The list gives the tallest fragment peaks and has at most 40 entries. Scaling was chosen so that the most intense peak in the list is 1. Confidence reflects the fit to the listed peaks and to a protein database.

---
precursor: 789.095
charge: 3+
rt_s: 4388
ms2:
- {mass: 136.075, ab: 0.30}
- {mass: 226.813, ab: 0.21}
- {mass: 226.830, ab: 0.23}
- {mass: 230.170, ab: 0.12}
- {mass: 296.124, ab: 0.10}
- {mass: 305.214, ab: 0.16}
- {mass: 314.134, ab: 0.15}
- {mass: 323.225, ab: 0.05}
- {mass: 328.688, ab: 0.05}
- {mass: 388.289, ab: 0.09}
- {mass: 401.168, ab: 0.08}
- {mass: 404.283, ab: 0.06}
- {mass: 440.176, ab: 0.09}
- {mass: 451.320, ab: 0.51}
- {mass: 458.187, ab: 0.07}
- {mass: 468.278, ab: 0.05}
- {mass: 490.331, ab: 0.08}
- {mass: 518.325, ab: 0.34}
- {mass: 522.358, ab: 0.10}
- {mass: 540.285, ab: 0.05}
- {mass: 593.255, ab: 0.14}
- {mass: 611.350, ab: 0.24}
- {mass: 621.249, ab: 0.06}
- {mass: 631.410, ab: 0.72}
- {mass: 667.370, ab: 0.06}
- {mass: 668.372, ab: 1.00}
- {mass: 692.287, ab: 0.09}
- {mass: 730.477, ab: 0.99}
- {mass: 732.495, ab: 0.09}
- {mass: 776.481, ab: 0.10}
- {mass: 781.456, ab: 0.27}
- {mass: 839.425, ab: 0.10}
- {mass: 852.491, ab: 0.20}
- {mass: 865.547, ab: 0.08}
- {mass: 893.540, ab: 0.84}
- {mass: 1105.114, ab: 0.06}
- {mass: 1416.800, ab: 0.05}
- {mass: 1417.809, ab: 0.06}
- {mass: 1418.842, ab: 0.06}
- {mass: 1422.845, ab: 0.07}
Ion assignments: 136.075: Imm-Y, 296.124: internal PTD-H2O, 305.214: cleaved tag, 314.134: internal PTD, 401.168: internal PTDS, 451.320: y1, 458.187: internal PTDSG, 490.331: a3, 518.325: b3, 611.350: y2, 621.249: internal PTDSGY, 631.410: b4, 668.372: y3, 730.477: b5, 781.456: y4, 852.491: y5, 865.547: a6, 893.540: b6
Proposed sequence: [+304.2071]-GGVIVYPTDSGYALGC[+57.0215]K[+304.2071] (secure)
Modified residues: a TMTpro tag on the N-terminus, carbamidomethylation on C16 and a TMTpro tag on K17
Formula: C94[13C]14H171N21[15N]4O31S
Monoisotopic mass: 2364.2645 Da
Matched intensity: 76%
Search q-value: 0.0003
Neutral mass: 2364.263 Da

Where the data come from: The protein sample was treated with trypsin for digestion. MS instrument: Orbitrap Fusion Lumos.